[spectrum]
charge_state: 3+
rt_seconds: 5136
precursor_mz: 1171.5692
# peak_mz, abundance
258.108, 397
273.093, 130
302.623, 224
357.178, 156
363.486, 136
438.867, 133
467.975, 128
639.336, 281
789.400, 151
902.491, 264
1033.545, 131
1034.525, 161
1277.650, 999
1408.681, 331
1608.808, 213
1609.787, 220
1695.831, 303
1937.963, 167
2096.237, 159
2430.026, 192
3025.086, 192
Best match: GAEVTGFSNLEEDQVQLSSIMPFMLEDELKR, probability 90%
Modified residues: none
Elemental formula: C152H242N38O53S2
Theoretical neutral mass: 3511.6851 Da
Intensity explained: 64%
Bond coverage: 9 of 30
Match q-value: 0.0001
Protein: D-lactate dehydratase (ASPBRDRAFT_55425, A0A1L9UKH0)
Residues: 154-184
Organism: Aspergillus brasiliensis
Residues the ladder does not order: G1-E3, T5-L17, S19-I20, P22-F23, E26-R31
Interpreted peaks: 258.108: b3, 357.178: b4, 639.336: y10++, 789.400: y6, 902.491: y7, 1033.545: y8, 1277.650: y10, 1408.681: y11, 1608.808: y13, 1695.831: y14

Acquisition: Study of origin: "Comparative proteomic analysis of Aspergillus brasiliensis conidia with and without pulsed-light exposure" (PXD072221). In terms of species, the sample is from Aspergillus brasiliensis CBS 101740. Protease for the digest: trypsin. Data acquired on Q Exactive HF.